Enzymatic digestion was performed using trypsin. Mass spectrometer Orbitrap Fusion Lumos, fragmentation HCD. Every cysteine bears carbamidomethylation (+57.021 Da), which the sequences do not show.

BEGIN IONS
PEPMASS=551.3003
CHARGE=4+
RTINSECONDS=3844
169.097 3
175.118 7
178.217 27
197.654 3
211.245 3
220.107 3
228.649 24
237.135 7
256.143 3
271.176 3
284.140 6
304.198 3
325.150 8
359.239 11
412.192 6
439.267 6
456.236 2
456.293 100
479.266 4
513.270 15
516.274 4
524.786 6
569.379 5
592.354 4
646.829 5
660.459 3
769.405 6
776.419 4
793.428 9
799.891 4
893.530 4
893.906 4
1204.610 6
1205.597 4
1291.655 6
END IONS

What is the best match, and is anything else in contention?
1. VHK(gg)ISNPWQSPSGTLPALR 0.99

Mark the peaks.
169.097 -> internal-PA, 175.118 -> y1, 228.649 -> y4++, 237.135 -> b2, 256.143 -> internal-PW-CO, 271.176 -> y2-NH3, 284.140 -> internal-PW, 359.239 -> y3, 439.267 -> y4-NH3, 456.293 -> y4, 479.266 -> b3, 569.379 -> y5, 592.354 -> b4, 793.428 -> b6, 893.530 -> y9-H2O, 1204.610 -> b9, 1291.655 -> b10

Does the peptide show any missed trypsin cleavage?
Missed sites: 0.

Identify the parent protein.
Metaxin-1 (MTX1, Q13505), residues 188 to 206.

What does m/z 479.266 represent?
m/z 479.266 is identified as b3, representing the first 3 residues (VHK), charge 1+.